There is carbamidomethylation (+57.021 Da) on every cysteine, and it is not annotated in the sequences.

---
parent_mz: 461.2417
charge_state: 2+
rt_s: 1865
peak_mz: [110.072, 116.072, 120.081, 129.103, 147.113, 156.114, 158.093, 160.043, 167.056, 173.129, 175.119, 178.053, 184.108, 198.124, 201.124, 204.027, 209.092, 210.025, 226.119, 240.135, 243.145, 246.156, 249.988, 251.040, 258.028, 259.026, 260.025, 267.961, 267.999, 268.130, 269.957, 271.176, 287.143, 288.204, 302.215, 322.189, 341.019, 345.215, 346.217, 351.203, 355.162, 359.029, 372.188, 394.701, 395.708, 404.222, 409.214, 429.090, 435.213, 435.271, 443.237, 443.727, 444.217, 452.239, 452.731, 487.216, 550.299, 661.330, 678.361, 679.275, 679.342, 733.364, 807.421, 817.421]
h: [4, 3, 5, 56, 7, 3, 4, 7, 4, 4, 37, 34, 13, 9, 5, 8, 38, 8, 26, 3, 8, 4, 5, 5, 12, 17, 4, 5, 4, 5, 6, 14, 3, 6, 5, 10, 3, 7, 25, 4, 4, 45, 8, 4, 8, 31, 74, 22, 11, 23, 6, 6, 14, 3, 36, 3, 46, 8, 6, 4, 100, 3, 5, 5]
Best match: NKEDFLR
Est. probability: 99%
Alternatives: -
Chemical formula: C40H64N12O13
Monoisotopic mass: 920.4716 Da
Mass error: -3.0 ppm
Intensity explained: 41%
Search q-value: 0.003
Neutral mass: 920.469 Da
Order taken from the database: none
What each peak is: imm(F) = 120.081; y1-NH3 = 158.093; y1 = 175.119; b2-NH3 = 226.119; b2 = 243.145; y2-NH3 = 271.176; y2 = 288.204; b3-NH3 = 355.162; b3 = 372.188; y6-NH3++ = 395.708; y6++ = 404.222; y3 = 435.271; p-H2O++ = 452.239; p-NH3++ = 452.731; b4 = 487.216; y4 = 550.299; y5-H2O = 661.330; y5 = 679.342

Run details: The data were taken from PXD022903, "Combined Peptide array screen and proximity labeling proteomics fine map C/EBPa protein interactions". Taxonomy: Homo sapiens. The sample: strain: NB4; material: cells; extract: neutravidin pulldown of biotinylated proteins; method: BioID, label-free DDA, Q Exactive HF-X. The protease used was trypsin. Fragmentation | HCD.